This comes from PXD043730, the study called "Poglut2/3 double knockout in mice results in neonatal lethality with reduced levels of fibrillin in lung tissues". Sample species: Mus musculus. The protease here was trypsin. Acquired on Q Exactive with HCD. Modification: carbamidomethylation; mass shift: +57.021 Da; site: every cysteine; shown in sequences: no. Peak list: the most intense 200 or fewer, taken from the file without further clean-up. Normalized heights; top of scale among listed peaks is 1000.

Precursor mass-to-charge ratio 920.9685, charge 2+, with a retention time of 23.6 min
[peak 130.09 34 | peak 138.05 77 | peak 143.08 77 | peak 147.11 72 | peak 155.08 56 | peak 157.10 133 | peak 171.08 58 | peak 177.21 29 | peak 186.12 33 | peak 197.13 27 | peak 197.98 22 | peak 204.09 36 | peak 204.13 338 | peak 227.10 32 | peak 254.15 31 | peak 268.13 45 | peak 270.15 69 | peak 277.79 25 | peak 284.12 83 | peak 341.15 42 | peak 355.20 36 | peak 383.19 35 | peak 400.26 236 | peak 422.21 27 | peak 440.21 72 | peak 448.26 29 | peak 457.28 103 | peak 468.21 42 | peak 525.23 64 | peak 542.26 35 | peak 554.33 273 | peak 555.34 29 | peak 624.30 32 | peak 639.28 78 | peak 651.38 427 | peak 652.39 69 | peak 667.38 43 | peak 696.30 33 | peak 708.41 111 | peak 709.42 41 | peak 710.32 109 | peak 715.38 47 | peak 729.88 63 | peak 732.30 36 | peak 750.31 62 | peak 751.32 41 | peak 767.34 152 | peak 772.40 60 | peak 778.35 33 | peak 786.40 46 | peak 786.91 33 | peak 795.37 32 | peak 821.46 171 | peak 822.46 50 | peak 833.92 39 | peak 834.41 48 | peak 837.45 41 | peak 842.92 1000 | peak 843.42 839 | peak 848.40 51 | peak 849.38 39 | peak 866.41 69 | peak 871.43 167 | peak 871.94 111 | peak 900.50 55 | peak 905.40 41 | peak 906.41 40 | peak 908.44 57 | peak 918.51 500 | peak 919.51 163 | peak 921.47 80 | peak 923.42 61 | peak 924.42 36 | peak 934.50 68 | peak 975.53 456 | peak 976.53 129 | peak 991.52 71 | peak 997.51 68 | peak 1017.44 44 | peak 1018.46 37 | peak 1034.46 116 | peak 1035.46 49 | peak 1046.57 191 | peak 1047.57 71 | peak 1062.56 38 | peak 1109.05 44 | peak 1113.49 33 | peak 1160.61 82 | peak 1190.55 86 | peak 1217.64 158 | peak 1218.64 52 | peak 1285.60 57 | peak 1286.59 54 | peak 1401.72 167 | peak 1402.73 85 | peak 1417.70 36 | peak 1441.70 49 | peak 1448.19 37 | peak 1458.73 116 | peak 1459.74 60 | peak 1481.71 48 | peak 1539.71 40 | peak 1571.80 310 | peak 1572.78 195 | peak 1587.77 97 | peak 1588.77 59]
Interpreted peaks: 842.92: y19²⁺, 843.42: y19²⁺+i, 918.51: y10, 975.53: y11, 651.38: y7, 204.13: y2, 1571.80: y18, 554.33: y6, 400.26: y4, 1046.57: y12, 821.46: y9, 1401.72: y16, 871.43: y20²⁺, 919.51: y10+i, 1217.64: y14, 157.10: b2, 976.53: y11+i, 1458.73: y17, 708.41: y8, 871.94: y20²⁺+i, 457.28: y5, 1190.55: b14, 1402.73: y16+i, 284.12: int(GP[+15.9949]P[+15.9949]), 1160.61: y13, 143.08: int(GP[+15.9949]-CO), 440.21: b5, 147.11: y1, 1047.57: y12+i, 270.15: b3, 652.39: y7+i, 866.41: b10, 525.23: int(P[+15.9949]P[+15.9949]GPSG), 729.88: y17²⁺, 923.42: b11, 1459.74: y17+i, 171.08: int(GP[+15.9949]), 155.08: int(GP), 1218.64: y14+i, 848.40: b10-H2O, 822.46: y9+i, 1441.70: b17, 834.41: y19-NH3²⁺, 786.40: y18²⁺, 268.13: int(P[+15.9949]GP), 341.15: int(GP[+15.9949]P[+15.9949]G), 468.21: int(P[+15.9949]P[+15.9949]GPS), 905.40: b11-H2O, 709.42: y8+i, 906.41: b11-H2O+i, 849.38: b10-NH3, 833.92: y19-H2O²⁺, 924.42: b11+i, 355.20: a4, 383.19: b4, 130.09: y1-NH3, 778.35: b9-NH3, 186.12: y2-H2O, 786.91: y18²⁺+i, 795.37: b9, 227.10: int(P[+15.9949]P[+15.9949]), 624.30: b7, 254.15: int(GPV), 448.26: int(PPGPV), 555.34: y6+i, 197.13: int(PV), 422.21: b5-H2O
Assignment: VGP[+15.9949]P[+15.9949]GPSGNAGPP[+15.9949]GPPGPVGK
Confidence: 90%
Modifications: oxidation on P3, oxidation on P4 and oxidation on P13
Precursor mass error: +5.9 ppm
Share of listed intensity explained: 78%
Bonds covered: 18 of 20
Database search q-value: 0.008
From protein: Collagen alpha-1(I) chain (Col1a1, P11087)
Location: 872-892
Organism: Mus musculus